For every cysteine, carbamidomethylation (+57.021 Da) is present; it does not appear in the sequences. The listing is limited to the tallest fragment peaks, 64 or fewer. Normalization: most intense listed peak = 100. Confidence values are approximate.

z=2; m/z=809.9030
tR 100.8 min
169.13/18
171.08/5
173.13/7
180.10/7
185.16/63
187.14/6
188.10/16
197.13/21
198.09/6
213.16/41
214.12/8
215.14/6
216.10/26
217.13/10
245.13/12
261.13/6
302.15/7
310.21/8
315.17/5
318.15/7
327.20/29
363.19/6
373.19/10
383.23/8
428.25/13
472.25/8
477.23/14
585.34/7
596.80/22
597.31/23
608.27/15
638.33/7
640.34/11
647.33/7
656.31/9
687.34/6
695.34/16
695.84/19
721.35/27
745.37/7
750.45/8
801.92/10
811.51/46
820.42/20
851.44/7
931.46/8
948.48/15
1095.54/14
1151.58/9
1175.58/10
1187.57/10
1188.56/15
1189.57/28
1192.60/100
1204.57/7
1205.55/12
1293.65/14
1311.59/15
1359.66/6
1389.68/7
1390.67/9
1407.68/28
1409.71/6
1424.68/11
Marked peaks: [(363.19, "y3"), (477.23, "y4"), (608.27, "y5"), (721.35, "y6"), (820.42, "y7"), (931.46, "y8"), (213.16, "b2"), (327.20, "b3"), (428.25, "b4"), (185.16, "a2"), (315.17, "int. VNT")]
Match: IVNTP[Oxidation]FQ[Ammonia-loss]VLMNSEK
Conf.: very low
Observed mass: 1617.791 Da

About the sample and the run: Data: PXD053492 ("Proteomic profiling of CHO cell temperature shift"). This sample is of Cricetulus griseus origin. Experimental condition: strain: CHO-K1 (monoclonal antibody producing); material: cells; medium: SFM-II; treatment: temperature shift to 31 °C. Cleaved with trypsin. The measurements used Orbitrap Eclipse as the mass spectrometer and HCD for fragmentation.